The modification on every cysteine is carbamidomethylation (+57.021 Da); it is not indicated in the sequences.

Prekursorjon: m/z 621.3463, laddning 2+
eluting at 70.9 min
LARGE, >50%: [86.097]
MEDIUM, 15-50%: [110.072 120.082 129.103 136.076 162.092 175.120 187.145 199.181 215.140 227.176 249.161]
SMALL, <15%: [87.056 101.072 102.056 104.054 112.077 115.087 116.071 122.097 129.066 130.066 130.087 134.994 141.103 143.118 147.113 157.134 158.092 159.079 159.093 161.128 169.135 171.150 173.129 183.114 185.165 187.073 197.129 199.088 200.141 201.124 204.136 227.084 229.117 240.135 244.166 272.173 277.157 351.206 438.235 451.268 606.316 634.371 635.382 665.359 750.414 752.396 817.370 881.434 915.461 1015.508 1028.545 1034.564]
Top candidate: IIVVDTYSFGK
Confidence: 99%
Not ruled out: n/a
Modified residues: none; Chemical formula: C59H92N12O17; Theoretical neutral mass: 1240.6703 Da; Precursor error: +6.2 ppm; Protein: Polyamine aminopropyltransferase (speE, Q1PW20); Measured neutral mass: 1240.678 Da; Stretches of unproven order: D5-Y7
Peak labels: Imm-L/I (86.097), Imm-F (120.082), y1-H2O (129.103), y1-NH3 (130.087), Imm-Y (136.076), y1 (147.113), a2 (199.181), y2 (204.136), b2 (227.176), y3 (351.206), y4 (438.235), y7 (817.370), y9 (1015.508)

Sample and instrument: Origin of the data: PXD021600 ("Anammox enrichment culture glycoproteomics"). Species listed for the study: Candidatus Kuenenia stuttgartensis and Candidatus Brocadia sapporoensis. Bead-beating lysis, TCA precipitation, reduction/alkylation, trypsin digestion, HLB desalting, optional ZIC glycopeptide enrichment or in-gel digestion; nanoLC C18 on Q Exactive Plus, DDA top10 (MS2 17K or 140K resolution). Sample conditions: material: enrichment culture biomass. The enzyme used for digestion was trypsin. Fragmentation: HCD.